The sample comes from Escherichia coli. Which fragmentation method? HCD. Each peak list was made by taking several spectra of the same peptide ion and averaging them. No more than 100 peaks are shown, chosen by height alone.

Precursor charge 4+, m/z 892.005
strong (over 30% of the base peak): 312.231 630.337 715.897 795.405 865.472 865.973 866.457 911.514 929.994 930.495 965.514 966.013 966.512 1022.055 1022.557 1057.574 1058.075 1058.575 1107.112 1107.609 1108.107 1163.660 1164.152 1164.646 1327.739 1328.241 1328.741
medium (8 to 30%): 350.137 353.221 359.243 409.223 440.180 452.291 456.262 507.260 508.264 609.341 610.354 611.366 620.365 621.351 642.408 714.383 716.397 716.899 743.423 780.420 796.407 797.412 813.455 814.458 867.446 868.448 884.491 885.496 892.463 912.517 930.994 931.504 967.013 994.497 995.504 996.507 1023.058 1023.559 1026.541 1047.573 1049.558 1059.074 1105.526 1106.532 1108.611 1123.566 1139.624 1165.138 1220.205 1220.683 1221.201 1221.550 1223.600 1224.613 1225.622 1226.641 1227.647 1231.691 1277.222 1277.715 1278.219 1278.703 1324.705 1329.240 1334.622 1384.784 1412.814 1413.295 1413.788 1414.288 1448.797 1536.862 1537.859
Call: LVVLSASAGITNLLVALAEGLEPGERFEKLDAIR (confident)
Chemical formula: C160H270N42O49; Monoisotopic mass: 3563.9927 Da; Bonds covered: 15 of 33; Taxon: Escherichia coli; Order not fixed by the main ion series: L1-V3, S5-I10, G20-L21, P23-D31, A32-R34
Identified fragments:
ion	m/z
b3	312.231
y3	359.243
y4-H2O	456.262
y12^2	715.897
y12^2 13C	716.397
y12^2 13C2	716.899
y13^2	780.420
y15^2	865.472
y15^2 13C	865.973
y16^2	929.994
y16^2 13C	930.495
y16^2 13C2	930.994
y16^2 13C3	931.504
y17^2	965.514
y17^2 13C	966.013
y17^2 13C2	966.512
y17^2 13C3	967.013
y18^2	1022.055
y18^2 13C	1022.557
y18^2 13C2	1023.058
y18^2 13C3	1023.559
y30^3	1047.573
y19^2	1057.574
y19^2 13C	1058.075
y19^2 13C2	1058.575
y19^2 13C3	1059.074
y20^2	1107.112
y20^2 13C	1107.609
y20^2 13C2	1108.107
y20^2 13C3	1108.611
y21^2	1163.660
y21^2 13C	1164.152
y21^2 13C2	1164.646
y21^2 13C3	1165.138
y22^2	1220.205
y23^2	1277.222
y23^2 13C	1277.715
y23^2 13C2	1278.219
y23^2 13C3	1278.703
y24^2	1327.739
y24^2 13C	1328.241
y24^2 13C2	1328.741
y24^2 13C3	1329.240